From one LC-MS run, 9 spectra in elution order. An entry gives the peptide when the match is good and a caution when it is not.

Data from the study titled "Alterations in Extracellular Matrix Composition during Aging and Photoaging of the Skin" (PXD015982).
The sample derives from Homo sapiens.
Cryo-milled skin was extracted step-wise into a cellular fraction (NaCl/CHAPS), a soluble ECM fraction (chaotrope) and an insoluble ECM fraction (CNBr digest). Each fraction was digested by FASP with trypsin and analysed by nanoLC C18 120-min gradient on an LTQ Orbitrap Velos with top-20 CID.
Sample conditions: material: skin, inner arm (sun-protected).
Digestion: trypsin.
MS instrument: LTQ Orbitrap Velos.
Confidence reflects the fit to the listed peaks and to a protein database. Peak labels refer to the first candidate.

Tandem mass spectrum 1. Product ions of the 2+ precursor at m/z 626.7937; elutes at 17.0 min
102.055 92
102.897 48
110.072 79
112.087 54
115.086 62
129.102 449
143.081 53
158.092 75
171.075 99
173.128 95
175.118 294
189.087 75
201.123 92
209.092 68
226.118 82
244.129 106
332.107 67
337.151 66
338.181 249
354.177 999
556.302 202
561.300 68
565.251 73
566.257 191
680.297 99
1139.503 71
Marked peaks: 175.118 = y1 +R; 338.181 = y2 +Y; 566.257 = y4 +P(ox)D; 680.297 = y5 +N; 1139.503 = y9; 201.123 = b2 +IS; 158.092 = y1-NH3; 173.128 = a2; 332.107 = int SED; 102.055 = immonium E; 112.087 = immonium R-NH3
Best hit: ISEDKNP(ox)DYR
ID confidence: 60%
Lower-ranked matches: anything else, probability 40%

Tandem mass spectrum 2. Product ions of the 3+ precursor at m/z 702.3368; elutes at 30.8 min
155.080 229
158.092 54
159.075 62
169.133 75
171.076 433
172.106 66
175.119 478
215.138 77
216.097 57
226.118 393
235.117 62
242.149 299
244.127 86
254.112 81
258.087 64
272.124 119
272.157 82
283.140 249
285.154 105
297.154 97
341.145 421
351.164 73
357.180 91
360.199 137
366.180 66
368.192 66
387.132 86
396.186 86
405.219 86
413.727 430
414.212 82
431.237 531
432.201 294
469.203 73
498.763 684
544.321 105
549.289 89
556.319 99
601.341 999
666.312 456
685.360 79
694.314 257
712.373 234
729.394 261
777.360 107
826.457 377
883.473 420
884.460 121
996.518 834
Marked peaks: 175.119 = y1 +R; 360.199 = y3 +GQ; 431.237 = y4 +A; 544.321 = y5 +I; 601.341 = y6 +G; 729.394 = y7 +Q; 826.457 = y8 +P; 413.727 = y8²⁺; 883.473 = y9 +G; 996.518 = y10 +P(ox); 498.763 = y10²⁺; 549.289 = y11²⁺ +T; 158.092 = y1-NH3; 414.212 = y4-NH3; 712.373 = y7-NH3; 405.219 = y8-NH3²⁺; 155.080 = int GP; 159.075 = int GT; 171.076 = int P(ox)G; 226.118 = int PQ; 242.149 = int GIA; 254.112 = int GTP(ox)-H2O; 272.124 = int GTP(ox); 283.140 = int GPQ; 297.154 = int PAGA; 341.145 = int ADGP; 396.186 = int P(ox)GPQ
Best hit: GSP(ox)GADGPAGAPGTP(ox)GPQGIAGQR
ID confidence: 15%
Lower-ranked matches: GSPGADGPAGAP(ox)GTP(ox)GPQGIAGQR, probability 15%; anything else, probability 70%
Too few site-determining ions to place the modification firmly.

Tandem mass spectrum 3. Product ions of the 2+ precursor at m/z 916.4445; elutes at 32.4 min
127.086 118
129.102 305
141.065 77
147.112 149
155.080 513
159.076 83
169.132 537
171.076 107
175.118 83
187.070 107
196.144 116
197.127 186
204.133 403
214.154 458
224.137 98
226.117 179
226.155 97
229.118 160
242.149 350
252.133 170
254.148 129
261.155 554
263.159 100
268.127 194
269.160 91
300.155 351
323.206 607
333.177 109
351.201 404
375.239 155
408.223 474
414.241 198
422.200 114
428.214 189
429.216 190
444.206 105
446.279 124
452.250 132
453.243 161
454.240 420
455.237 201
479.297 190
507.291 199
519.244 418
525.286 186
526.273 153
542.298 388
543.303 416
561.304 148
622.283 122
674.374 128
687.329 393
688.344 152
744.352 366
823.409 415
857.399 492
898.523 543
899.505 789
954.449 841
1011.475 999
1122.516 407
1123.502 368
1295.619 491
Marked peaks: 147.112 = y1 +K; 204.133 = y2 +G; 333.177 = y3 +E; 519.244 = y5 +GE; 687.329 = y7 +PA; 744.352 = y8 +G; 857.399 = y9 +P(ox); 954.449 = y10 +P; 1011.475 = y11 +G; 1295.619 = y14 +GVQ; 823.409 = y18²⁺; 187.070 = b2 +GE; 129.102 = y1-H2O; 444.206 = y4-H2O; 1122.516 = y12-NH3; 159.076 = a2; 226.117 = int GPA; 252.133 = int PGP; 254.148 = int GPV; 268.127 = int GPP(ox); 351.201 = int PGPV; 408.223 = int PGPVG; 507.291 = int PGPVGV
Best hit: GEPGPVGVQGPP(ox)GPAGEEGK
ID confidence: 75%
Lower-ranked matches: anything else, probability 25%

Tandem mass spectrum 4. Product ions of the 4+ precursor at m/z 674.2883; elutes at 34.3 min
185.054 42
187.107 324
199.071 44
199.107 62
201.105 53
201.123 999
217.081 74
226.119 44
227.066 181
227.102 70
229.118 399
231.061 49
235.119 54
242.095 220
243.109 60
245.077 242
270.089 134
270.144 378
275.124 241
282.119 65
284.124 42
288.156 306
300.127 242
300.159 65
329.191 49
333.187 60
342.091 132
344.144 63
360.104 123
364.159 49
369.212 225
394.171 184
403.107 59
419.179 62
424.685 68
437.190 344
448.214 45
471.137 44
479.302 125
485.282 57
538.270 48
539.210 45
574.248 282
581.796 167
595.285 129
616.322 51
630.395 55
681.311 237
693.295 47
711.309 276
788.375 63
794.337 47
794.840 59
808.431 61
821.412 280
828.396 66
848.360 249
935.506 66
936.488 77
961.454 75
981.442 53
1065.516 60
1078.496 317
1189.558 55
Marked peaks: 243.109 = y2 +SH; 300.127 = y3 +G; 437.190 = y4 +H; 574.248 = y5 +H; 711.309 = y6 +H; 848.360 = y7 +H; 424.685 = y7²⁺; 961.454 = y8 +L; 1189.558 = y10 +DL; 595.285 = y10²⁺; 681.311 = y12²⁺ +GD; 187.107 = b2 +SV; 288.156 = b3 +T; 282.119 = y3-H2O; 419.179 = y4-H2O; 693.295 = y6-H2O; 794.337 = y14-H2O²⁺; 270.144 = b3-H2O; 369.212 = b4-H2O; 342.091 = int EDD-H2O; 344.144 = int VED; 360.104 = int EDD; 403.107 = int DGDD; 794.840 = y14-H2O²⁺+i
Best hit: SVTVVEDDEDEDGDDLLHHHHGSH
ID confidence: 90%
Modifications: none
Calculated monoisotopic mass: 2693.1226 Da
Explained intensity: 44%
Protein: Prelamin-A/C (LMNA, P02545)
Specificity: one end was not made by the enzyme
Order taken from the database: S1-V2, V4-D12, G13-D14, D15-L16, S23-H24

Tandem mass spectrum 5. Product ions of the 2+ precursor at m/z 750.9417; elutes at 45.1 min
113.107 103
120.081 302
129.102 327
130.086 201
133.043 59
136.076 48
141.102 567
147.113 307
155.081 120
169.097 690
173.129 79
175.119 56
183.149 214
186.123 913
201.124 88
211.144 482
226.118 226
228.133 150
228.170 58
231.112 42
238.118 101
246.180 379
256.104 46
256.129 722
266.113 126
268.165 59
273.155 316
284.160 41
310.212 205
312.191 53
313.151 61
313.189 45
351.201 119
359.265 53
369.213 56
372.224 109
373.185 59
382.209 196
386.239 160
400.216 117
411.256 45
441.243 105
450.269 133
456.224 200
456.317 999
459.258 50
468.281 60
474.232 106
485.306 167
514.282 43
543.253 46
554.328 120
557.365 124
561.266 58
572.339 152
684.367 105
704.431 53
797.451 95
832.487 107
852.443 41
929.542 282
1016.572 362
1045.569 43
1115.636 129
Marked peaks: 147.113 = y1 +K; 246.180 = y2 +V; 359.265 = y3 +L; 456.317 = y4 +P; 557.365 = y5 +T; 704.431 = y6 +F; 832.487 = y8 +GA; 929.542 = y9 +P; 1016.572 = y10 +S; 1115.636 = y11 +V; 201.124 = b2 +IS; 386.239 = b3 +K(cam); 485.306 = b4 +V; 572.339 = b5 +S; 797.451 = b8 +PGA; 1045.569 = b10 +FT; 129.102 = y1-H2O; 130.086 = y1-NH3; 228.170 = y2-H2O; 369.213 = b3-NH3; 468.281 = b4-NH3; 554.328 = b5-H2O; 514.282 = b10-H2O²⁺; 173.129 = a2; 226.118 = int PGA; 284.160 = int VSP; 310.212 = int PLV; 312.191 = int TPL; 313.151 = int SPGA; 372.224 = int SK(cam)V; 373.185 = int PGAF; 411.256 = int TPLV; 459.258 = int SK(cam)VS; 474.232 = int PGAFT; 120.081 = immonium F
Best hit: ISK(cam)VSPGAFTPLVK
ID confidence: 75%
Lower-ranked matches: anything else, probability 25%

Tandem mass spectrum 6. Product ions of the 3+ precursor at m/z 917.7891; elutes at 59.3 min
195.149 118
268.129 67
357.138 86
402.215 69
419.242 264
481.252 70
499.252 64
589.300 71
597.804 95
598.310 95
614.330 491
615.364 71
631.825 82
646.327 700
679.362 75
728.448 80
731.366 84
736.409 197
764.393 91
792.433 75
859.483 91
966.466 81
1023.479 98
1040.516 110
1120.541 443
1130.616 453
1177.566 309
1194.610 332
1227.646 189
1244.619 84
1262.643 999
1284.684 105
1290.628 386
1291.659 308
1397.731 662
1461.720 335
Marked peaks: 419.242 = y3 +PFR; 679.362 = y5 +M(ox)L; 792.433 = y6 +L; 1194.610 = y10; 597.804 = y10²⁺; 1291.659 = y11 +P; 646.327 = y11²⁺; 1461.720 = y13 +P(ox)G; 731.366 = y13²⁺; 268.129 = b3 +GPP(ox); 481.252 = b5 +GR; 764.393 = b8 +P(ox)GL; 1120.541 = b12; 1177.566 = b13 +G; 1290.628 = b14 +L; 402.215 = y3-NH3; 615.364 = y5-CH4SO; 728.448 = y6-CH4SO; 859.483 = y7-CH4SO; 589.300 = y10-NH3²⁺; 614.330 = y11-CH4SO²⁺; 1284.684 = y12-CH4SO; 1397.731 = y13-CH4SO; 736.409 = a8; 1262.643 = a14; 357.138 = int P(ox)GAD; 598.310 = y10²⁺+i
Best hit: GPP(ox)GRP(ox)GLP(ox)GADGLP(ox)GPP(ox)GTMLM(ox)LPFR
ID confidence: 35%
Lower-ranked matches: anything else, probability 65%

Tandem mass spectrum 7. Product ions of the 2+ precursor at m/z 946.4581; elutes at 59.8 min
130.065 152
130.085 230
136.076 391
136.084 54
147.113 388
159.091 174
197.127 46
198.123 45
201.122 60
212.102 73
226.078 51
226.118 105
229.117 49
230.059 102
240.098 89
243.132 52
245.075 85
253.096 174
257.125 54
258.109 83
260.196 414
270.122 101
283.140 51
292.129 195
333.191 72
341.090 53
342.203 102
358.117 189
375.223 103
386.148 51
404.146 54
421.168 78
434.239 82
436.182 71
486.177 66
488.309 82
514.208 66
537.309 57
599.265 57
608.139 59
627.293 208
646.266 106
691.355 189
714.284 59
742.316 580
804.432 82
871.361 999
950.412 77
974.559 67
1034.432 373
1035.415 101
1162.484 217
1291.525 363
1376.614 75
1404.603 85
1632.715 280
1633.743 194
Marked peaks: no assignments
Best hit: unassigned

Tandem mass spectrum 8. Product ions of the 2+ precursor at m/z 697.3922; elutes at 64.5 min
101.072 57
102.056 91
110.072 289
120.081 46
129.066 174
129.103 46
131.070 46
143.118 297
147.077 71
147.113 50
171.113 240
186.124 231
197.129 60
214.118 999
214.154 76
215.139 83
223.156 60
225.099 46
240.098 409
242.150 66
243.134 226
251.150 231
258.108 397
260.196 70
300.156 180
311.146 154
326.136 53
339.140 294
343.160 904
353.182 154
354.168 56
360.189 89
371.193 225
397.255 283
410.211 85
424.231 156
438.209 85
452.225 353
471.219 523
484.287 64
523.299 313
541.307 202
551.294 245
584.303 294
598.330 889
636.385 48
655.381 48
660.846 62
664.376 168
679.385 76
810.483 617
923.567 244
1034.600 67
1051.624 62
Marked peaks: 147.113 = y1 +K; 260.196 = y2 +L; 397.255 = y3 +H; 484.287 = y4 +S; 541.307 = y5 +G; 598.330 = y6 +G; 810.483 = y8 +LV; 923.567 = y9 +L; 1051.624 = y10 +Q; 214.118 = b2 +(carb)-GL; 343.160 = b3 +E; 471.219 = b4 +Q; 584.303 = b5 +L; 129.103 = y1-H2O; 523.299 = y5-H2O; 1034.600 = y10-NH3; 186.124 = a2; 214.154 = int QL-CO; 215.139 = int LE-CO; 223.156 = int HL-CO; 225.099 = int SH; 240.098 = int EQ-H2O; 242.150 = int QL; 243.134 = int LE; 251.150 = int HL; 258.108 = int EQ; 339.140 = int GGSH; 353.182 = int LEQ-H2O; 371.193 = int LEQ; 101.072 = immonium Q; 102.056 = immonium E; 110.072 = immonium H
Best hit: (carb)-GLEQLLVGGSHLK
ID confidence: 90%
Modifications: carbamylation on the N-terminus
Calculated monoisotopic mass: 1392.7725 Da
Explained intensity: 75%
Protein: Collagen alpha-1(VI) chain (COL6A1, P12109)
Order taken from the database: G1-L2, L6-V7

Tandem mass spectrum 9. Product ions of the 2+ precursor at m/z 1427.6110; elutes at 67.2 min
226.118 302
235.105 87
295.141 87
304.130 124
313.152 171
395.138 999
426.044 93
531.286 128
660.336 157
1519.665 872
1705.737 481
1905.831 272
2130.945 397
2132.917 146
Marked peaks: 531.286 = y4; 660.336 = y5 +E; 1519.665 = y11; 1705.737 = y13 +GE; 1905.831 = y15 +SL; 2130.945 = y17 +PQ; 235.105 = b2 +YA; 395.138 = b3 +C(cam); 226.118 = int PQ; 295.141 = int PQS-H2O; 313.152 = int PQS
Best hit: YAC(cam)MPTPQSLGEPTEC(cam)WWEEINR
ID confidence: 90%
Modifications: carbamidomethylation on C3 and carbamidomethylation on C16
Calculated monoisotopic mass: 2853.2197 Da
Explained intensity: 92%
Protein: Dermatopontin (DPT, Q07507)
Specificity: one end was not made by the enzyme
Order taken from the database: Y1-A2, M4-T6, P7-Q8, S9-L10, G11-E12, P13-W18, E20-R23